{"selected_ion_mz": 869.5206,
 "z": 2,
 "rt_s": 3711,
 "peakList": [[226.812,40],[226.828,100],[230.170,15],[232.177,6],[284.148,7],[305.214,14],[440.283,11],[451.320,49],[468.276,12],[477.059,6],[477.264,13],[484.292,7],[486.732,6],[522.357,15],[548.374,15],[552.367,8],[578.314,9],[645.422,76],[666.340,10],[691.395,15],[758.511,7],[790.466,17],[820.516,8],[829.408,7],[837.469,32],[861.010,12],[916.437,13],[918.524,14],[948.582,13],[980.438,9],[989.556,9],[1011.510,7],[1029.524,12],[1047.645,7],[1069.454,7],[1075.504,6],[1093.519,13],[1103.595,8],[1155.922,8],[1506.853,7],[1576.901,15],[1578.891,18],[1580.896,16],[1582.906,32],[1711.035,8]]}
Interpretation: (+304.21)-GDTLVQANLAK(+304.21) - 0.99
Modified residues: a TMTpro tag on the N-terminus and a TMTpro tag on K11 | Formula: C64[13C]14H134N16[15N]4O23 | Theoretical neutral mass: 1737.0282 Da | Error: -0.9 ppm | Matched intensity: 27% | Observed mass: 1737.027 Da | Order taken from the database: G1-D2
Fragment ions: 305.214 (cleaved tag); 451.320 (y1); 477.264 (b2); 522.357 (y2); 578.314 (b3); 691.395 (b4); 790.466 (b5); 820.516 (y5); 861.010 (parent-17^2+); 918.524 (b6); 948.582 (y6); 989.556 (b7); 1047.645 (y7); 1103.595 (b8)

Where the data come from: The proteins were cleaved with trypsin. Source instrument: Orbitrap Fusion Lumos.